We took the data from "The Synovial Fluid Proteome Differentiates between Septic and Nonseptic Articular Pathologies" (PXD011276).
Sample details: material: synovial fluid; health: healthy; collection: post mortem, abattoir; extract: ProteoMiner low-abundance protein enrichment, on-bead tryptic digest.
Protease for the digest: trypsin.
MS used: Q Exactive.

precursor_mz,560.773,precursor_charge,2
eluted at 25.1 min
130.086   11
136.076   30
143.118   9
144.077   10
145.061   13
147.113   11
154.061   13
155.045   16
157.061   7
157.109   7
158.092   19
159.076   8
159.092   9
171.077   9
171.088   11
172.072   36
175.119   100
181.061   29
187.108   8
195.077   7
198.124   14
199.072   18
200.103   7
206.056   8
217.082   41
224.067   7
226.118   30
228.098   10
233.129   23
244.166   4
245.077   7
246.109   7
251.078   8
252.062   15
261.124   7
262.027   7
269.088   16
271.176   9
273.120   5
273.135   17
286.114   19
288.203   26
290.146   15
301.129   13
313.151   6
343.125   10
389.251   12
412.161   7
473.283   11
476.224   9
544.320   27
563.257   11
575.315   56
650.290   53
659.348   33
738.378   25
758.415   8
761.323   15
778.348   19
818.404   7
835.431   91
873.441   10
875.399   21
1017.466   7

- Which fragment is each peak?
  y1+ at 175.119; y2+ at 288.203; y3+ at 389.251; y5+ at 575.315; y6+ at 738.378; y7+ at 835.431; b2+ at 172.072; b3+ at 286.114; y1-H2O+ at 157.109; y1-NH3+ at 158.092; y2-NH3+ at 271.176; y7-NH3+ at 818.404; b2-H2O+ at 154.061; b2-NH3+ at 155.045; b3-NH3+ at 269.088; a2+ at 144.077; int(PY-CO) at 233.129; int(PY) at 261.124; imm(Y) at 136.076

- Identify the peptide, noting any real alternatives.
  1. NGNPYGETLR, 0.99

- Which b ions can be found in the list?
  b2 and b3.

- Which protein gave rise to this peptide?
  Angiogenin (ANG, Q5VI84), residues 85 to 94.

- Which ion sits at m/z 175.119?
  The peak at m/z 175.119 is y1+: the last residue (R), charge 1+.